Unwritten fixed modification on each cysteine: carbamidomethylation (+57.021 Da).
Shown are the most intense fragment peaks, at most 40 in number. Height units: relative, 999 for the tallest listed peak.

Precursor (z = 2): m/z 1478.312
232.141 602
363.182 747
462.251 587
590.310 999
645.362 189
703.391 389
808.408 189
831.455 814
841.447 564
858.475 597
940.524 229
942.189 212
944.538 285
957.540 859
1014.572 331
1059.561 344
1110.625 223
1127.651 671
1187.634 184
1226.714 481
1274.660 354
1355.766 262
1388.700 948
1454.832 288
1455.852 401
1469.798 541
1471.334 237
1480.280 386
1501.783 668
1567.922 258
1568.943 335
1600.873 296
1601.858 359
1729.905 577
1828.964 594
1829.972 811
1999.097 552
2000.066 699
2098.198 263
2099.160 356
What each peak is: {"232.141": "y2", "363.182": "y3", "462.251": "y4", "590.310": "y5", "703.391": "y6", "831.455": "y7", "944.538": "y8", "1059.561": "y9", "1187.634": "y10", "1274.660": "y11", "1388.700": "y12", "1501.783": "y13", "1600.873": "y14", "1729.905": "y15", "1828.964": "y16", "645.362": "b6", "858.475": "b8", "957.540": "b9", "1014.572": "b10", "1127.651": "b11", "1226.714": "b12", "1355.766": "b13", "1454.832": "b14", "1567.922": "b15", "841.447": "b8-NH3", "940.524": "b9-NH3", "1110.625": "b11-NH3", "1469.798": "precursor-NH3^2", "1829.972": "y16 13C"}
Rank 1: LGLVFDNVVGIVEVINSQDIQIQVMGR (99%)
Mods: none | Formula: C131H219N35O40S | Monoisotopic mass: 2954.5899 Da | Cleavages seen: 19 of 26 | Organism: Homo sapiens | Residues whose order the peaks leave open: L1-D6, N7-V8, G26-R27

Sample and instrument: Organism: Homo sapiens. The proteins underwent trypsin digestion. Fragmentation technique: HCD.